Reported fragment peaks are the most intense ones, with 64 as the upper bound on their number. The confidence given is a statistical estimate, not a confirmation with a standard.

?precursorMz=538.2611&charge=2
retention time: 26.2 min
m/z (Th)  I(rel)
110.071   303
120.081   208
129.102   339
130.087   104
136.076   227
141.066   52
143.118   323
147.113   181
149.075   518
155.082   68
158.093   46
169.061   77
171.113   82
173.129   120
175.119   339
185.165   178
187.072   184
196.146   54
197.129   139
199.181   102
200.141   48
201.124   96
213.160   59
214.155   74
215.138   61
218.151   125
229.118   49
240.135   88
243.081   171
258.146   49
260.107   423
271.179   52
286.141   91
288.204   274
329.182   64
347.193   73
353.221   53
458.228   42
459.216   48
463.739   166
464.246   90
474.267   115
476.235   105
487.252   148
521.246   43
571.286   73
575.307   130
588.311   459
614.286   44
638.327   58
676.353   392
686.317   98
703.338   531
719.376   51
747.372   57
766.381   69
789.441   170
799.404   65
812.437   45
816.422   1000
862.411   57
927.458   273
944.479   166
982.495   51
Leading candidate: MQLDNGEIR
Match confidence: very strong, 99%
Not ruled out: none close
Modifications: none; Monoisotopic mass: 1074.5128 Da; Precursor mass error: -4.8 ppm; Matched intensity: 46%; Bond coverage: 7 of 8; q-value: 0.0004; Precursor neutral mass: 1074.508 Da
Interpreted peaks: y_1-17 (158.093) | internal GE-18 (169.061) | y_1 (175.119) | internal GE (187.072) | internal LD-28 (201.124) | internal LD (229.118) | b_2-17 (243.081) | b_2 (260.107) | y_2-17 (271.179) | y_2 (288.204) | y_8-18^2 (463.739) | y_4 (474.267) | y_5-17 (571.286) | y_5 (588.311) | y_6-17 (686.317) | y_6 (703.338) | y_7 (816.422) | y_8-17 (927.458) | y_8 (944.479)

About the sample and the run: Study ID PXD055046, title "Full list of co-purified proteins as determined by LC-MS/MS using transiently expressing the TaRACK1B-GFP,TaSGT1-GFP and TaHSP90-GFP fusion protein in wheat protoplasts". Sample: Triticum aestivum. The sample: material: protoplasts; genotype: transient expression of TaSGT1-GFP; treatment: bait TaSGT1-GFP; time: 16 h after transfection; extract: immunoprecipitation eluate. Peptides were generated by digestion with trypsin. The method of fragmentation was HCD.